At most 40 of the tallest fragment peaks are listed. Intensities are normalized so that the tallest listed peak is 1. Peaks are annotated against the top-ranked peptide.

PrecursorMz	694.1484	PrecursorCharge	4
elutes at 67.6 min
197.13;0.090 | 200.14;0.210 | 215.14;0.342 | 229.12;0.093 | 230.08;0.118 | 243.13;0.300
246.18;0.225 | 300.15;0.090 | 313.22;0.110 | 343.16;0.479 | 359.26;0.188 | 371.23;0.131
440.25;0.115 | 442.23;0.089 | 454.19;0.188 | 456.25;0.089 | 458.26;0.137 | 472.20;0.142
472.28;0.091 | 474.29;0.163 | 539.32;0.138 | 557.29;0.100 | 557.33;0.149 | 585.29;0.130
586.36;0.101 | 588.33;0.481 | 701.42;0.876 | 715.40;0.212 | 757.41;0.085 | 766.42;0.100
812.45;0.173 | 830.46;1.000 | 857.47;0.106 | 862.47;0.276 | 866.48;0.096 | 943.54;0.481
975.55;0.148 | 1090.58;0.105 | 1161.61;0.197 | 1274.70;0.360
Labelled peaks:
  197.13 internal-LT-H2O
  200.14 b2
  215.14 internal-LT
  229.12 internal-ID
  230.08 internal-ND
  243.13 internal-EL
  246.18 y2
  300.15 internal-IDA
  313.22 b3
  343.16 internal-LND
  359.26 y3
  371.23 internal-IKE
  442.23 internal-NDLV
  456.25 internal-LNDL
  458.26 internal-KELS
  472.20 internal-ELND
  472.28 y8++
  474.29 y4
  586.36 b6
  588.33 y5
  701.42 y6
  715.40 b7
  757.41 b14-H2O++
  766.42 b14++
  812.45 y7-H2O
  830.46 y7
  857.47 b16-H2O++
  862.47 b8
  866.48 b16++
  943.54 y8
  975.55 b9
  1090.58 b10
  1161.61 b11
  1274.70 b12
Sequences that fit:
1. AKLTTAEFIDAIKELSVLELNDLVK: high
Mass error: +4.3 ppm | Share of listed intensity explained: 91% | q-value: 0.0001 | Species: Roseburia intestinalis | Neutral mass: 2772.564 Da | Residues whose order the peaks leave open: A1-K2, T4-A6, K13-E14, L15-S16, V24-K25

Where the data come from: Biological source: Roseburia intestinalis L1-82. Experimental condition: strain: L1-82; genome: PRJNA30005; medium: YCFA with 0.5% glucose; time: mid-exponential phase. The proteins had been digested by trypsin. Data were collected with HCD fragmentation on Q Exactive.